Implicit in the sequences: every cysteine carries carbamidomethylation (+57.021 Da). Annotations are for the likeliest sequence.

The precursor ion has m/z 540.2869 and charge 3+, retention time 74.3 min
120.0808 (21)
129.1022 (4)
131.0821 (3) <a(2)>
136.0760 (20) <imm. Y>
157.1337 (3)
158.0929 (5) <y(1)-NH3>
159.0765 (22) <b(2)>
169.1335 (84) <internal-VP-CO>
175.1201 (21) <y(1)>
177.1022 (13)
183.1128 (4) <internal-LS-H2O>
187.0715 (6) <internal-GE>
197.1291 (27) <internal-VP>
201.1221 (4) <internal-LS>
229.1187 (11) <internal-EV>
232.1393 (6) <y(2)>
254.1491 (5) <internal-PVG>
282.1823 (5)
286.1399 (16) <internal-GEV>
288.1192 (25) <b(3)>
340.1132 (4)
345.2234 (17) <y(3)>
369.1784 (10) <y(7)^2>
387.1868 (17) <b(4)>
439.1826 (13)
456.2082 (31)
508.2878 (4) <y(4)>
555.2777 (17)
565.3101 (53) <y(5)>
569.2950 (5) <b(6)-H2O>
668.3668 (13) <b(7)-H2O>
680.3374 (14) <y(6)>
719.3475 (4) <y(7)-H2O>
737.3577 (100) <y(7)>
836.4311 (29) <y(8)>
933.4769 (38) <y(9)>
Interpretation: TGEVLSVPVGDGYLGR (prob. 99%)
Calculated mass: 1617.8362 Da
Precursor error: +1.6 ppm
Explained intensity: 84%
Bonds covered: 12 of 15
Precursor neutral mass: 1617.839 Da

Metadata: The sample analysed here came from Microbacterium sp. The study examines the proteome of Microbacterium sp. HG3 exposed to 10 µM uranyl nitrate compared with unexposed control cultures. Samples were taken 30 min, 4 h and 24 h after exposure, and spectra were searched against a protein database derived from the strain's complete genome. Recorded for this sample: strain: HG3. Proteolysis was carried out with trypsin. Measurements were performed with Q Exactive HF as the instrument.